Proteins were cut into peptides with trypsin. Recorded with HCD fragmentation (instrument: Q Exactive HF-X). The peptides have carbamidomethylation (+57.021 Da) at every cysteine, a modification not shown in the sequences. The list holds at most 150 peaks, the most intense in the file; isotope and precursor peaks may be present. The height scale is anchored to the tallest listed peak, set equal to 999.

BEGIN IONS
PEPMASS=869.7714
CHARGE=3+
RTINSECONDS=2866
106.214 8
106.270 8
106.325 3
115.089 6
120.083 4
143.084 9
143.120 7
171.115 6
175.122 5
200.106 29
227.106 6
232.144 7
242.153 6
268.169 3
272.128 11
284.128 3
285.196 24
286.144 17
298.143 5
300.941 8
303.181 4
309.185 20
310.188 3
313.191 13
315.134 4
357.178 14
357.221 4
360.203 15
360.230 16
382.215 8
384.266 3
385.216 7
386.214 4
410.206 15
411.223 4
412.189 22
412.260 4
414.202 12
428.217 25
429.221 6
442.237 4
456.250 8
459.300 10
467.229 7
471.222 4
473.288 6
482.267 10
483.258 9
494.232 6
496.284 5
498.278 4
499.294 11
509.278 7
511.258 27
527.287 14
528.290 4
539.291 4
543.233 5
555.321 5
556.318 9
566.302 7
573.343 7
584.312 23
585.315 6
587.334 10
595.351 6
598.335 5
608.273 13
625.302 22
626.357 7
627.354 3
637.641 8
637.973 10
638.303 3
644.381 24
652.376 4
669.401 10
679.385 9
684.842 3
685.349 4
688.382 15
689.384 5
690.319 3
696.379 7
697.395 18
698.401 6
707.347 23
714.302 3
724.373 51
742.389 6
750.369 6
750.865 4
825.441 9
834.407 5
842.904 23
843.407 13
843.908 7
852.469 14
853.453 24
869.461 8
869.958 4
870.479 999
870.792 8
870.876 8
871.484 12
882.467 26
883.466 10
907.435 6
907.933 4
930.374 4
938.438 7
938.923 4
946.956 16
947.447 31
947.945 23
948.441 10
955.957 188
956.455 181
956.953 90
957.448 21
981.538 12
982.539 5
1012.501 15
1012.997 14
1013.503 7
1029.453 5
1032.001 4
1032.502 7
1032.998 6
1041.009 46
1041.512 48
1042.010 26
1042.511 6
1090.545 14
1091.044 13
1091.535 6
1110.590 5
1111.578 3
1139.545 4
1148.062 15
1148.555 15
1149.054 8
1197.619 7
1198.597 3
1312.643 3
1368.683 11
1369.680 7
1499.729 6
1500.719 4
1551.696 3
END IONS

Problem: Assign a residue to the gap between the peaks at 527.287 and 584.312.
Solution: Observed difference: 57.025. Matching residue: glycine (G). Residue mass: 57.021.

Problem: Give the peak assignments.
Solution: 115.089 a2; 143.084 b2; 143.120 internal GL-CO; 171.115 internal GL; 175.122 y1; 200.106 b3; 227.106 internal PE; 232.144 y2; 242.153 internal AGL; 268.169 internal GLP; 272.128 internal DVG; 284.128 internal PEG; 285.196 a4; 286.144 internal GLD; 303.181 y3; 313.191 b4; 315.134 internal EGQ; 360.203 y4; 385.216 internal GLDV; 410.206 b5-H2O; 412.189 internal PEGQ; 428.217 b5; 429.221 b5 iso1; 473.288 y5; 482.267 y10-H2O^2; 499.294 a6; 509.278 b6-H2O; 527.287 b6; 528.290 b6 iso1; 543.233 internal PEGQM; 556.318 a7; 566.302 b7-H2O; 584.312 b7; 585.315 b7 iso1; 587.334 y6; 669.401 a8; 679.385 b8-H2O; 684.842 y14^2; 685.349 y14^2 iso1; 688.382 y7; 689.384 y7 iso1; 697.395 b8; 698.401 b8 iso1; 750.369 y15^2; 750.865 y15^2 iso1; 825.441 y8; 842.904 y17^2; 843.407 y17^2 iso1; 843.908 y17^2 iso2; 882.467 y9; 883.466 y9 iso1; 907.435 y18^2; 907.933 y18^2 iso1; 946.956 y19-H2O^2; 947.447 y19-NH3^2; 947.945 y19-NH3^2 iso1; 948.441 y19-NH3^2 iso2; 955.957 y19^2; 956.455 y19^2 iso1; 956.953 y19^2 iso2; 957.448 y19^2 iso3; 981.538 y10; 982.539 y10 iso1; 1012.501 y20^2; 1012.997 y20^2 iso1; 1013.503 y20^2 iso2; 1032.001 y21-H2O^2; 1032.502 y21-NH3^2; 1032.998 y21-NH3^2 iso1; 1041.009 y21^2; 1041.512 y21^2 iso1; 1042.010 y21^2 iso2; 1042.511 y21^2 iso3; 1090.545 y22^2; 1091.044 y22^2 iso1; 1110.590 y11; 1139.545 y23-NH3^2; 1148.062 y23^2; 1148.555 y23^2 iso1; 1149.054 y23^2 iso2; 1197.619 y12; 1368.683 y14; 1369.680 y14 iso1; 1499.729 y15; 1500.719 y15 iso1

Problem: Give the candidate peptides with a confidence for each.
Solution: AAGLDVGLPEGQMGNSEVGHTNIGAGR
Est. probability: 0.99
Not ruled out: none